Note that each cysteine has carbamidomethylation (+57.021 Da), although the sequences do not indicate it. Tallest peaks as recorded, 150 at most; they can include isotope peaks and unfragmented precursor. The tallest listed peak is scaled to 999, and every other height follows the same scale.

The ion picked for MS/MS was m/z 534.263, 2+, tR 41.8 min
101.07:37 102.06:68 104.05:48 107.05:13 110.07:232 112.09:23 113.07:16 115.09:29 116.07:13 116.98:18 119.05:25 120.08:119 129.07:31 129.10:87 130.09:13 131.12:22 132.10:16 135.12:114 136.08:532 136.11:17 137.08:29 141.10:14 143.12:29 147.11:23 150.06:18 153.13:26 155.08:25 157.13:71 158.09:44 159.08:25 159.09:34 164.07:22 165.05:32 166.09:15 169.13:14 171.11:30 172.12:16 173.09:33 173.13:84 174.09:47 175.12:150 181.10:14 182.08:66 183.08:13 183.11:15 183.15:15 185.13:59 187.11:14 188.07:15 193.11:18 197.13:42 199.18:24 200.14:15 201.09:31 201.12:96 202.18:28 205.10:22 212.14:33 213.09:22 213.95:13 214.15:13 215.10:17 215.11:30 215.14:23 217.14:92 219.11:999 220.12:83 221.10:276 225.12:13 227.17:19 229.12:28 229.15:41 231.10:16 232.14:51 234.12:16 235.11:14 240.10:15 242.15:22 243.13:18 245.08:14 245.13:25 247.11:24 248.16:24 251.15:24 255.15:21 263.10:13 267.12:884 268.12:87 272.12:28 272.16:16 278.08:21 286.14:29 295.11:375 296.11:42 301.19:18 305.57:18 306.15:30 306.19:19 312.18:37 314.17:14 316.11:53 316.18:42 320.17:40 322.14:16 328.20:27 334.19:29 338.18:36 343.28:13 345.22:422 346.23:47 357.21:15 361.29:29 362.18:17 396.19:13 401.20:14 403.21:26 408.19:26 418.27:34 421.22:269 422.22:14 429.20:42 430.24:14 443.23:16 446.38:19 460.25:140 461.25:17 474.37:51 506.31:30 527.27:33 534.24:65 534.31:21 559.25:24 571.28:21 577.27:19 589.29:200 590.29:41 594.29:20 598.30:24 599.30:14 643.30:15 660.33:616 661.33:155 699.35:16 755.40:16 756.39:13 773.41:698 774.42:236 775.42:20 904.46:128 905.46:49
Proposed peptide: YMIAEDLGR (firm)
Chemical formula: C46H74N12O15S | From protein: Titin (Ttn, A2ASS6) | Protein positions: 33040-33048 | Protein's organism: Mus musculus | Neutral mass: 1066.511 Da | Stretches of unproven order: none
Ion assignments: 175.12 y1 | 232.14 y2 | 345.22 y3 | 460.25 y4 | 589.29 y5 | 660.33 y6 | 773.41 y7 | 904.46 y8 | 295.11 b2 | 408.19 b3 | 158.09 y1-NH3 | 215.11 y2-NH3 | 328.20 y3-NH3 | 443.23 y4-NH3 | 571.28 y5-H2O | 643.30 y6-NH3 | 755.40 y7-H2O | 756.39 y7-NH3 | 267.12 a2 | 143.12 internal LG-CO | 157.13 internal IA-CO | 171.11 internal LG | 173.09 internal AE-CO | 183.08 internal AE-H2O | 185.13 internal IA | 201.09 internal AE | 201.12 internal DL-CO | 217.14 internal MI-CO | 229.12 internal DL | 245.08 internal ED | 245.13 internal MI | 286.14 internal DLG | 314.17 internal IAE | 316.11 internal AED | 429.20 internal IAED | 102.06 immonium E | 104.05 immonium M | 112.09 immonium R-NH3 | 136.08 immonium Y | 137.08 immonium Y 13C | 268.12 a2 13C | 296.11 b2 13C | 346.23 y3 13C | 461.25 y4 13C | 590.29 y5 13C | 661.33 y6 13C | 774.42 y7 13C | 775.42 y7 13C2 | 905.46 y8 13C

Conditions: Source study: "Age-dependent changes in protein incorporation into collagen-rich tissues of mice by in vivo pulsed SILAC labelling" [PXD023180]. Sample origin: Mus musculus. The sample: treatment: pulsed SILAC heavy lysine diet. Enzyme used for proteolysis: trypsin. Spectra were acquired by HCD fragmentation.